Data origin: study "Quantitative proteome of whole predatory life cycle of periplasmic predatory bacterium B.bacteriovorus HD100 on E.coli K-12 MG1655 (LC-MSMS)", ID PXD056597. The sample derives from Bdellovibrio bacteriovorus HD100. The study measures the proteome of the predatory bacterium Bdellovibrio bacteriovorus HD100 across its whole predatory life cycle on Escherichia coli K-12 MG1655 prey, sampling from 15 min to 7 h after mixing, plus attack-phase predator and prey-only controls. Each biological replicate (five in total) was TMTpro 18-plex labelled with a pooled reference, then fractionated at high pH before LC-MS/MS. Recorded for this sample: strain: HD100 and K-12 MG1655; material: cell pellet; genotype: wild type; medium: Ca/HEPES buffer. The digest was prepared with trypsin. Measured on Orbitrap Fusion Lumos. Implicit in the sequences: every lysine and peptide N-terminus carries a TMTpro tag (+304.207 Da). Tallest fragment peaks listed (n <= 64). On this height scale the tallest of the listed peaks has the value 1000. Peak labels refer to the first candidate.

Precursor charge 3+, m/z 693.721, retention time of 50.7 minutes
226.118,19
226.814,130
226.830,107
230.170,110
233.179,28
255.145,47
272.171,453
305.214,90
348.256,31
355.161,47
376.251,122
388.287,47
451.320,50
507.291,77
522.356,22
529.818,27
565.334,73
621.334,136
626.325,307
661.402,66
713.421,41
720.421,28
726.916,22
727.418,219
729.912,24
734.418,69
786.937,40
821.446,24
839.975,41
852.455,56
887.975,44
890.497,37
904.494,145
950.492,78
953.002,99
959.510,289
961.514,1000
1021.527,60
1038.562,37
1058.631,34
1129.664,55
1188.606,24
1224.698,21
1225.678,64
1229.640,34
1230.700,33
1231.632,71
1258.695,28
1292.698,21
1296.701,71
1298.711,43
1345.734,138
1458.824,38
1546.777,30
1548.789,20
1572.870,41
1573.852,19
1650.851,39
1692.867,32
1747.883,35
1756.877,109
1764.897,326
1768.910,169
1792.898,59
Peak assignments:
| m/z | ion |
|---|---|
| 272.171 | y2 +PR |
| 626.325 | y5 +PQE |
| 1058.631 | y6 +K |
| 529.818 | y6++ |
| 1129.664 | y7 +A |
| 565.334 | y7++ |
| 1258.695 | y8 +E |
| 1345.734 | y9 +S |
| 1458.824 | y10 +I |
| 729.912 | y10++ |
| 1572.870 | y11 +N |
| 786.937 | y11++ |
| 852.455 | y12++ +M |
| 376.251 | b1 +A |
| 507.291 | b2 +M |
| 621.334 | b3 +N |
| 734.418 | b4 +I |
| 821.446 | b5 +S |
| 950.492 | b6 +E |
| 1021.527 | b7 +A |
| 727.418 | b8++ +K |
| 839.975 | b10++ +PQ |
| 904.494 | b11++ +E |
| 255.145 | y2-NH3 |
| 348.256 | a1 |
| 226.118 | int PQ |
| 355.161 | int PQE |
| 720.421 | int SEAK |
| 305.214 | tag ion |
Shortlist:
1) AMNISEAKPQEPR	99%
Modified residues: only the fixed ones
Elemental formula: C77[13C]14H153N21[15N]4O27S
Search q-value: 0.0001
Source protein: RNA-binding protein (B9G79_16740, A0A1Z3NCD7)
Species: Bdellovibrio bacteriovorus